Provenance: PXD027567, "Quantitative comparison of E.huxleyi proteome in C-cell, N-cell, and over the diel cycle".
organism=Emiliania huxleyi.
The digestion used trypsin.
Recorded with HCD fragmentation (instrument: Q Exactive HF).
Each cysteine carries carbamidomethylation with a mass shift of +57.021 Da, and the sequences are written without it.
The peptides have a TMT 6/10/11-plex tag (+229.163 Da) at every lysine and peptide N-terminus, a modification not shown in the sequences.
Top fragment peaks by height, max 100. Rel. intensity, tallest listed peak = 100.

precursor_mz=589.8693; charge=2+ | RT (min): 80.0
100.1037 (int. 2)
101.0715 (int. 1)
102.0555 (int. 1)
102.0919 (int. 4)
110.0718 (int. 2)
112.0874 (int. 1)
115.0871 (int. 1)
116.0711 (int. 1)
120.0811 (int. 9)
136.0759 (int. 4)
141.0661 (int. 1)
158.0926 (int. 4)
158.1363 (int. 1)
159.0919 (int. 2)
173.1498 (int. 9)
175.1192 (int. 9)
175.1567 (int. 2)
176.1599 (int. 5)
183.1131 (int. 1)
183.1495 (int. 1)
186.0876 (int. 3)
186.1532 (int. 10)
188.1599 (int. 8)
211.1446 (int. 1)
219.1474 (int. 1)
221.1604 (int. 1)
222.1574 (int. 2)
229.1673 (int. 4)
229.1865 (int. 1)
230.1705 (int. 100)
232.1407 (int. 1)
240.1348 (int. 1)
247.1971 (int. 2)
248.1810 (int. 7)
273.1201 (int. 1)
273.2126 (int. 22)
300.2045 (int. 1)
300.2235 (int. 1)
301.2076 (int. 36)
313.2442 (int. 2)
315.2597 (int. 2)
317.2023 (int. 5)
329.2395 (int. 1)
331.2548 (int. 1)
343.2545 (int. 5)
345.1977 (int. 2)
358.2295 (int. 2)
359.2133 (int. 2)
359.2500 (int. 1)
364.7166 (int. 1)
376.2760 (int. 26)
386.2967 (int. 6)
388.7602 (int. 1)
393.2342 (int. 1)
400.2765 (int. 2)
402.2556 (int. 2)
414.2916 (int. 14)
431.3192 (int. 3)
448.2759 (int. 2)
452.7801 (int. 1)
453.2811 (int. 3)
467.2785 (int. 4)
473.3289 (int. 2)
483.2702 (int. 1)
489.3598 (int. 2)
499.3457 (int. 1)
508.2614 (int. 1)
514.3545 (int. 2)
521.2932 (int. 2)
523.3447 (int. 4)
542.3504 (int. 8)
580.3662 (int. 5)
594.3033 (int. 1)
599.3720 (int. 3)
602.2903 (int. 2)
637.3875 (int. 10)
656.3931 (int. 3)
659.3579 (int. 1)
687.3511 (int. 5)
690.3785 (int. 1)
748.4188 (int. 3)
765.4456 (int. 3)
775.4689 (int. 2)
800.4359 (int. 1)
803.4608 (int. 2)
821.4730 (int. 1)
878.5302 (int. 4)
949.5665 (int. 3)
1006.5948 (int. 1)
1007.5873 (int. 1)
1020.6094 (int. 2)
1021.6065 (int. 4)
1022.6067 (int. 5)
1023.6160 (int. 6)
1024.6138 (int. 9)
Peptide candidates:
1. ALQGGFK	99%
Modifications: only the fixed ones
Precursor error: +1.3 ppm
Cleavages seen: 6 of 6
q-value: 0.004
Neutral mass: 1177.724 Da
Cleavage: one end was not made by the enzyme
Assigned peaks: 101.0715 imm Q, 120.0811 imm F, 230.1705 intact tag, 273.2126 a1, 301.2076 b1, 359.2500 y1-NH3, 376.2760 y1, 386.2967 a2, 414.2916 b2, 514.3545 a3, 523.3447 y2, 542.3504 b3, 580.3662 y3, 599.3720 b4, 637.3875 y4, 656.3931 b5, 748.4188 y5-NH3, 765.4456 y5, 775.4689 a6, 803.4608 b6, 878.5302 y6